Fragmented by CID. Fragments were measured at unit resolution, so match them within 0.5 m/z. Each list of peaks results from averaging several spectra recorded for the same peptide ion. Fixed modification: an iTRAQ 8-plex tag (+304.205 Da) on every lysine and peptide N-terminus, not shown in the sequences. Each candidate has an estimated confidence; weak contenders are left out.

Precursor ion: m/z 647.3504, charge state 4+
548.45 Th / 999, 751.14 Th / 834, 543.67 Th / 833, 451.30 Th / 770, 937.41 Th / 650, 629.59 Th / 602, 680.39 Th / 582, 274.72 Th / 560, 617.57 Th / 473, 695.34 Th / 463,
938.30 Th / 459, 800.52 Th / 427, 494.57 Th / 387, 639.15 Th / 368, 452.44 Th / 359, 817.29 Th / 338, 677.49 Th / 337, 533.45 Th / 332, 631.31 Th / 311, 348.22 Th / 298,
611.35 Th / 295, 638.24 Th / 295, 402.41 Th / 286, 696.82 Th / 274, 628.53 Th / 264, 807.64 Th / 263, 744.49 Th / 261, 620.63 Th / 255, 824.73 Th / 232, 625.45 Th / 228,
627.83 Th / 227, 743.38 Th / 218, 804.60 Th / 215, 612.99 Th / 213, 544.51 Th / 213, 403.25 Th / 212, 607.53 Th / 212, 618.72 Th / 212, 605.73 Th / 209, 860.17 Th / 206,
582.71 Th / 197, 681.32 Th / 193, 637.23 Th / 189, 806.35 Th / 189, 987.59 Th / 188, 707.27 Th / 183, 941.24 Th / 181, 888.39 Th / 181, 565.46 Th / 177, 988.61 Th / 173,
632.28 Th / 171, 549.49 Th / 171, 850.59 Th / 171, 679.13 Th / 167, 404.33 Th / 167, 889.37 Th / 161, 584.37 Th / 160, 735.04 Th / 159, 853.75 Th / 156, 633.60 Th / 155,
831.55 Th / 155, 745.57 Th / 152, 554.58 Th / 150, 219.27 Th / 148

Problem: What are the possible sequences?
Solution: DIPEEVVFEDLDSVFPK
Estimated probability: 0.99

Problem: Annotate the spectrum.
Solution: {"y2(2+)": 274.72, "y1": 451.30, "b2": 533.45, "y2": 548.45, "y2 13C": 549.49, "y8(2+)": 612.99, "b8(2+)": 617.57, "y9(2+) or y3-18": 677.49, "y3": 695.34, "y10(2+)": 751.14, "y11(2+)": 800.52, "b12(2+)": 853.75, "b5": 888.39, "b6": 987.59}